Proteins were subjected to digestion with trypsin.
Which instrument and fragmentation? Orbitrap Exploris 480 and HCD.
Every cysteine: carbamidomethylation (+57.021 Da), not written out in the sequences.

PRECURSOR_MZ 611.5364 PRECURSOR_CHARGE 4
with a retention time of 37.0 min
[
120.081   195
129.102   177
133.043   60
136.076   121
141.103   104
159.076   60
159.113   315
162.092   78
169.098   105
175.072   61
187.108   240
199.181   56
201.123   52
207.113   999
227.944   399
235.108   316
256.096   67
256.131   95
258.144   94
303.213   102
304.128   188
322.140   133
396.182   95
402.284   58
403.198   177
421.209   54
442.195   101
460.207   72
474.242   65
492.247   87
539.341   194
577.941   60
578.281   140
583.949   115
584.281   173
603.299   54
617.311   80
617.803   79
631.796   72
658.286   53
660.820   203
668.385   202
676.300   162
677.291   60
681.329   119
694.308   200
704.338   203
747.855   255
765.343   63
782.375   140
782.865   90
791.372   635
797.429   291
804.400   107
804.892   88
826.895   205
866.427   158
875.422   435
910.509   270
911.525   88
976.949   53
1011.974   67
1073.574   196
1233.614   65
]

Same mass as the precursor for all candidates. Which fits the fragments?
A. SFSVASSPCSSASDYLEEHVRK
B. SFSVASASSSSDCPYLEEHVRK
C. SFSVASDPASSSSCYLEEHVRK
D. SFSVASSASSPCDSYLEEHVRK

Best fit: C
Compare the matched b and y ions: 12 for A, 12 for B, 22 for C and 12 for D.

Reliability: 0.99
Marked peaks: 303.213 (y2), 402.284 (y3), 539.341 (y4), 668.385 (y5), 797.429 (y6), 910.509 (y7), 1073.574 (y8), 1233.614 (y9), 617.311 (y9++), 660.820 (y10++), 704.338 (y11++), 747.855 (y12++), 826.895 (y14++), 875.422 (y15++), 583.949 (y15+++), 1011.974 (y18++), 235.108 (b2), 322.140 (b3), 421.209 (b4), 492.247 (b5), 694.308 (b7), 791.372 (b8), 129.102 (y1-H2O), 782.375 (y13-H2O++), 782.865 (y13-NH3++), 866.427 (y15-H2O++), 304.128 (b3-H2O), 403.198 (b4-H2O), 474.242 (b5-H2O), 676.300 (b7-H2O), 207.113 (a2), 141.103 (int. PA-CO), 159.076 (int. AS), 159.113 (int. SV-CO), 169.098 (int. PA), 175.072 (int. SS), 187.108 (int. SV), 256.131 (int. PAS), 258.144 (int. SVA), 120.081 (immonium F), 133.043 (immonium C(cam)), 136.076 (immonium Y), 584.281 (y15+++ M+1)